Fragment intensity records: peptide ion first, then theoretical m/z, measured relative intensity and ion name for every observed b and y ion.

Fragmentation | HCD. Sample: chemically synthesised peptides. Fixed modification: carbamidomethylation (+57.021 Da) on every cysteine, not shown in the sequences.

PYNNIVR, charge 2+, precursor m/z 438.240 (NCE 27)
<peaks>
175.12	10 = y1
261.12	21 = b2
274.19	8 = y2
375.17	7 = b3
387.27	5 = y3
389.71	3 = y6²⁺
489.21	4 = b4
501.31	14 = y4
602.29	3 = b5
615.36	100 = y5
701.36	1 = b6
778.42	87 = y6
</peaks>

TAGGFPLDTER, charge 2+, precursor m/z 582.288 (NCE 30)
<peaks>
173.09	33 = b2
175.12	15 = y1
230.11	8 = b3
287.14	13 = b4
365.69	24 = y6²⁺
405.21	7 = y3
434.20	11 = b5
439.22	7 = y7²⁺
520.24	5 = y4
531.26	2 = b6
633.32	7 = y5
730.37	100 = y6
877.44	8 = y7
934.46	9 = y8
991.48	41 = y9
</peaks>

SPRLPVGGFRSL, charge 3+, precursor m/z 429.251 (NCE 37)
<peaks>
132.10	4 = y1
171.10	2 = b3²⁺
185.09	2 = b2
219.13	3 = y2
227.64	8 = b4²⁺
261.66	1 = y4²⁺
276.17	12 = b5²⁺
290.17	1 = y5²⁺
341.19	32 = b3
375.24	8 = y3
454.28	100 = b4
522.30	9 = y4
551.33	3 = b5
579.32	12 = y5
599.86	2 = y11²⁺
636.35	92 = y6
650.40	3 = b6
707.42	1 = b7
735.41	10 = y7
832.47	2 = y8
945.55	1 = y9
</peaks>

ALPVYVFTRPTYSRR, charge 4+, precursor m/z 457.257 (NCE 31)
<peaks>
175.12	32 = y1
185.13	20 = b2
260.48	1 = y6³⁺
282.18	1 = b3
390.21	5 = y6²⁺
395.22	4 = y9³⁺
418.25	1 = y3
428.24	14 = y10³⁺
468.26	3 = y7²⁺
482.59	100 = y11³⁺
515.62	38 = y12³⁺
518.79	8 = y8²⁺
547.97	32 = y13³⁺
581.32	1 = y4
592.32	50 = y9²⁺
641.85	40 = y10²⁺
682.36	1 = y5
723.39	67 = y11²⁺
772.92	16 = y12²⁺
779.42	2 = y6
</peaks>

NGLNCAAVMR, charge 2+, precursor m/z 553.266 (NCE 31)
<peaks>
172.07	37 = b2
175.12	12 = y1
285.16	39 = b3
306.16	17 = y2
354.17	4 = y6²⁺
399.20	6 = b4
405.23	18 = y3
411.19	10 = y7²⁺
467.73	5 = y8²⁺
476.26	29 = y4
496.24	2 = y9²⁺
547.30	39 = y5
559.23	1 = b5
707.33	43 = y6
821.38	100 = y7
934.46	10 = y8
991.48	5 = y9
</peaks>

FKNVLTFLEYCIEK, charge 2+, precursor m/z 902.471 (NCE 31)
<peaks>
147.11	63 = y1
276.17	64 = b2
389.24	23 = y3
390.21	46 = b3
489.28	44 = b4
549.27	52 = y4
602.37	38 = b5
712.33	56 = y5
764.89	57 = y12²⁺
764.90	57 = b12²⁺
828.94	55 = y13²⁺
954.46	27 = y7
963.57	20 = b8
1101.53	72 = y8
1202.58	100 = y9
1315.66	78 = y10
1414.73	31 = y11
1415.70	23 = b11
1528.77	80 = y12
1528.79	80 = b12
</peaks>

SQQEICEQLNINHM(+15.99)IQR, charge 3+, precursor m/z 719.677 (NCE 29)
<peaks>
175.12	16 = y1
216.10	89 = b2
344.16	25 = b3
407.70	3 = y6²⁺
416.26	11 = y3
473.20	21 = b4
521.27	5 = y8²⁺
563.30	17 = y4
577.81	10 = y9²⁺
586.28	3 = b5
641.84	12 = y10²⁺
700.36	15 = y5
706.36	23 = y11²⁺
786.37	100 = y12²⁺
814.40	36 = y6
842.92	69 = y13²⁺
907.44	45 = y14²⁺
927.48	10 = y7
971.47	59 = y15²⁺
1041.53	26 = y8
1154.61	11 = y9
1282.67	5 = y10
1571.74	3 = y12
</peaks>

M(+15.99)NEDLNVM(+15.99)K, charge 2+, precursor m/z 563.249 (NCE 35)
<peaks>
147.11	100 = y1
262.09	65 = b2
294.15	96 = y2
391.13	27 = b3
393.22	38 = y3
506.16	12 = b4
507.26	53 = y4
620.34	30 = y5
735.37	71 = y6
864.41	57 = y7
978.46	27 = y8
</peaks>

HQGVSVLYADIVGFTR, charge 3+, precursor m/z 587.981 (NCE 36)
<peaks>
175.12	20 = y1
266.12	19 = b2
276.17	6 = y2
304.66	2 = b6²⁺
323.15	3 = b3
361.20	6 = b7²⁺
422.21	15 = b4
423.24	14 = y3
442.73	5 = b8²⁺
480.26	96 = y4
509.25	20 = b5
579.32	100 = y5
592.31	1 = b11²⁺
608.32	64 = b6
692.41	42 = y6
721.40	88 = b7
807.44	60 = y7
878.47	48 = y8
884.46	16 = b8
955.50	5 = b9
1041.54	30 = y9
1070.53	39 = b10
1183.61	3 = b11
</peaks>

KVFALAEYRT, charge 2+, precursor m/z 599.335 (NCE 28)
<peaks>
120.07	1 = y1
228.17	17 = b2
276.17	2 = y2
375.24	7 = b3
376.70	1 = y6²⁺
439.23	17 = y3
446.28	7 = b4
485.75	1 = y8²⁺
535.29	1 = y9²⁺
539.81	7 = b9²⁺
559.36	9 = b5
568.27	9 = y4
630.40	3 = b6
639.31	35 = y5
752.39	26 = y6
759.44	5 = b7
823.43	32 = y7
922.50	1 = b8
970.50	100 = y8
1069.57	31 = y9
</peaks>